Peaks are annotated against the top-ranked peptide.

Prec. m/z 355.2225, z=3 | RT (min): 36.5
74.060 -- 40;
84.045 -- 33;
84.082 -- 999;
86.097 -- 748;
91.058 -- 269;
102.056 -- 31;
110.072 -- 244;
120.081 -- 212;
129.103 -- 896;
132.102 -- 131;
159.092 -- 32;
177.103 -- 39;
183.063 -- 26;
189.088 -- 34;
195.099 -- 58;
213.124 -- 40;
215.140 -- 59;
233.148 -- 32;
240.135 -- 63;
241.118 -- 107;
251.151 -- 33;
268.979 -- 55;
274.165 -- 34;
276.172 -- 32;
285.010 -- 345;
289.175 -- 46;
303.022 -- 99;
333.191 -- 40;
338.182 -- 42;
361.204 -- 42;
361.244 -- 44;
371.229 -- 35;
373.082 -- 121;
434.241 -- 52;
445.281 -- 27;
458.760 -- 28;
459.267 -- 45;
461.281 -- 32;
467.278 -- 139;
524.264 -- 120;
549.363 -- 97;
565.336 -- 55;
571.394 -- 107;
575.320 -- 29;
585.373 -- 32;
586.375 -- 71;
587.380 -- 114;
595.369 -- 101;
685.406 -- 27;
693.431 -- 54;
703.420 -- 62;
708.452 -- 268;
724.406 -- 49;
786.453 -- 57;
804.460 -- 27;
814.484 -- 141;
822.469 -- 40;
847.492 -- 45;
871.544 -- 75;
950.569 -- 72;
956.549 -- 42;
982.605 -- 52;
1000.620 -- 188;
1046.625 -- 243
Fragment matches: 132.102 -> y1 +I; 233.148 -> y2 +T; 361.244 -> y3 +K; 565.336 -> y5 +GF; 693.431 -> y6 +K; 371.229 -> b3 +KEL; 703.420 -> b6 +KGF; 215.140 -> y2-H2O; 274.165 -> y5-H2O++; 240.135 -> b2-H2O; 241.118 -> b2-NH3; 685.406 -> b6-H2O; 814.484 -> b7-NH3; 333.191 -> KGF internal; 434.241 -> GFKT internal; 74.060 -> imm T; 84.045 -> imm E-H2O; 84.082 -> imm K-NH3; 86.097 -> imm L/I; 102.056 -> imm E; 120.081 -> imm F
Top hit: KELKGFKTI [high, 99%]
Modified residues: none
Molecular formula: C50H86N12O13
Bonds covered: 5 of 8
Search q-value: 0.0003
Residues the ladder does not order: K1-L3, G5-F6

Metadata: Organism: Homo sapiens. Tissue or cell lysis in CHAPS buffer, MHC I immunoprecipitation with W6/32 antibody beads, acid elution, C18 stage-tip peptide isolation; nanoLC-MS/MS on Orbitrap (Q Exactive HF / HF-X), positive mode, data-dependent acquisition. Conditions of this sample: extract: MHC class I immunoprecipitated peptides. Measurement was carried out with no protease digestion.